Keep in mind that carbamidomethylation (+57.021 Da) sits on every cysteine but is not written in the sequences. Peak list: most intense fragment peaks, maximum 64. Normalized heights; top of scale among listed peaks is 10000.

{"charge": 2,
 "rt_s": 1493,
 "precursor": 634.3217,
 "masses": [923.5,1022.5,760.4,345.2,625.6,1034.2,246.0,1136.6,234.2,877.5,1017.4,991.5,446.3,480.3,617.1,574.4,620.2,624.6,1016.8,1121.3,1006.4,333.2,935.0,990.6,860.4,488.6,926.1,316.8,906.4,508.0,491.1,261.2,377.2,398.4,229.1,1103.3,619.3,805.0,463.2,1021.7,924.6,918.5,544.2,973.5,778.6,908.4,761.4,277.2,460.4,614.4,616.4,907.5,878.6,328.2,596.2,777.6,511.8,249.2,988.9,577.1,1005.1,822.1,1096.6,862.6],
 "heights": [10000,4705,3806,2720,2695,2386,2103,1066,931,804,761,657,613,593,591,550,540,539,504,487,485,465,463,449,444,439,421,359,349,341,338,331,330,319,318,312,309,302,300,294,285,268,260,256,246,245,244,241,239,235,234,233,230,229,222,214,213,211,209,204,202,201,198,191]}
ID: MNVYEGQLVSK 0.99
Explained intensity: 63%; Bond coverage: 8 of 10; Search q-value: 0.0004; Taxon: Acetobacterium wieringae; Precursor neutral mass: 1266.629 Da; Residues whose order the peaks leave open: E5-G6, S10-K11
Ions assigned: {"b2-NH3": 229.1, "y2": 234.2, "b2": 246.0, "b3-NH3": 328.2, "y3": 333.2, "b3": 345.2, "y4": 446.3, "a4": 480.3, "b4-NH3": 491.1, "y9²⁺": 511.8, "y5": 574.4, "b5-H2O": 619.3, "b5-NH3": 620.2, "y7": 760.4, "y7 iso1": 761.4, "y8-NH3": 906.4, "y8-NH3 iso1": 907.5, "y8": 923.5, "y8 iso1": 924.6, "b9-NH3": 1017.4, "y9": 1022.5, "y10": 1136.6}

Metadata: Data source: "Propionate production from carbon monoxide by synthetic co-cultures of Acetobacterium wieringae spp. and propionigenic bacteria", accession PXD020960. Organisms in this study: Acetobacterium wieringae and Anaerotignum neopropionicum DSM 3847. Recorded for this sample: strain: Acetobacterium wieringae strain JM + Anaerotignum neopropionicum DSM 3847; material: cell pellet; treatment: carbon monoxide with 20 mM acetate; medium: basal medium with 1 mM formate, 0.1 g/L yeast extract, 20 mM acetate, CO/N2/CO2 (50:30:20) headspace; time: day 15; extract: SDS lysate, in-gel trypsin digest; fraction: gel slice 2. The protein sample was treated with trypsin for digestion. The fragmentation method was CID, and the measurements were made on LTQ Orbitrap. Fragment tolerance: 0.5 m/z.